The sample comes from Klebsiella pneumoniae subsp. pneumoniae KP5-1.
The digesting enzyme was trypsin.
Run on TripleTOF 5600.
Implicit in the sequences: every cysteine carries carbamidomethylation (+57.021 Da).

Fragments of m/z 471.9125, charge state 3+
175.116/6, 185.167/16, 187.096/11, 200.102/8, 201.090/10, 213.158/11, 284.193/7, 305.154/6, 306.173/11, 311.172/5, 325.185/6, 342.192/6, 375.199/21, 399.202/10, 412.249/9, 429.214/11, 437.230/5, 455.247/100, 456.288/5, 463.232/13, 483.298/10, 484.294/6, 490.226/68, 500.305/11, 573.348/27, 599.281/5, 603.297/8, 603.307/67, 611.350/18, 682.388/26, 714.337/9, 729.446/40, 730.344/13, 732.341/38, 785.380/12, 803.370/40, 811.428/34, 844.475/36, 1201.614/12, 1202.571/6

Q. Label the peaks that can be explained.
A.
175.116  y1+
185.167  a2+
200.102  AQ internal
201.090  AE internal
213.158  b2+
284.193  b3+
375.199  y3+
399.202  AQAQ internal
412.249  b4+
483.298  b5+
484.294  b5+ isotope
490.226  y4+
603.307  y5+
611.350  b6+
682.388  b7+
714.337  y6-H2O+
732.341  y6+
785.380  y7-H2O+
803.370  y7+
811.428  b8+
1201.614  y11+

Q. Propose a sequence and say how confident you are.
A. IVAQAQAEIDAER (prob. 99%)

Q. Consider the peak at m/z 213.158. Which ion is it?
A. Ion b2+ is the peak at m/z 213.158: the first 2 residues (IV), charge 1+.

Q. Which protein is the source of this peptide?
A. ATP synthase subunit b (atpF, A6TG40), residues 99 to 111.

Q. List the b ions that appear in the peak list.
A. b2, b3, b4, b5, b6, b7 and b8.

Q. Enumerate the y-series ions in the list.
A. y1, y3, y4, y5, y6, y7 and y11.